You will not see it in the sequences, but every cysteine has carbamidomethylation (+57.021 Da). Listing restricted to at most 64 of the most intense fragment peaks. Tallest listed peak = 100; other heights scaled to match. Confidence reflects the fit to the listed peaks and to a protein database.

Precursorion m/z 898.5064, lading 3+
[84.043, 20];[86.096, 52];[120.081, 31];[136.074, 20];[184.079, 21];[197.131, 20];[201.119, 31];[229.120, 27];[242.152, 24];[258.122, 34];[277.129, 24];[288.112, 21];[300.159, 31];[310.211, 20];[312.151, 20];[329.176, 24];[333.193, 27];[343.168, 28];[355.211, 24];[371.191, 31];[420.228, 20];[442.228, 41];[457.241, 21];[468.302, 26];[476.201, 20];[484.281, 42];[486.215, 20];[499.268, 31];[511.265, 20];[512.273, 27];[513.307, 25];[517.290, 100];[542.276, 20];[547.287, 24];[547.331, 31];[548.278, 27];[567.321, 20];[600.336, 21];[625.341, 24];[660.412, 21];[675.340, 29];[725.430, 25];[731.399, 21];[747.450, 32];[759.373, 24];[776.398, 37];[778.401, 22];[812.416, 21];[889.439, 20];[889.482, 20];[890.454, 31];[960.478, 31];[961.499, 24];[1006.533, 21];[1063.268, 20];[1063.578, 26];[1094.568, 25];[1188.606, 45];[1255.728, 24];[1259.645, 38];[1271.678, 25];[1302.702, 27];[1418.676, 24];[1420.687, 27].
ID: DLSPVIVTQLALAIADLALQMPSWK
Certainty: 90%
Modified residues: none
Chemical formula: C124H205N29O35S
Calculated mass: 2692.4874 Da
Mass error: +3.7 ppm
Explained intensity: 19%
Backbone bonds with an ion: 6 of 24
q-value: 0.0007
Species: Homo sapiens
Observed mass: 2692.497 Da
Order not shown by the fragments: D1-L2, S3-V5, I6-I14, D16-P22, W24-K25
Ion assignments:
333.19  y2+
420.23  y3+
1188.61  y10+
1259.65  y11+
229.12  b2+
512.27  b5+
499.27  y4-H2O+
484.28  a5+
84.04  imm. Q-NH3
86.10  imm. L/I

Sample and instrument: Species sampled: Homo sapiens. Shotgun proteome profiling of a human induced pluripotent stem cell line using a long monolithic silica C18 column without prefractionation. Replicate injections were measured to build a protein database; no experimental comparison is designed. Conditions of this sample: material: induced pluripotent stem cells; strain: 32R1-P32. The proteins underwent trypsin digestion. The instrument was TripleTOF 5600.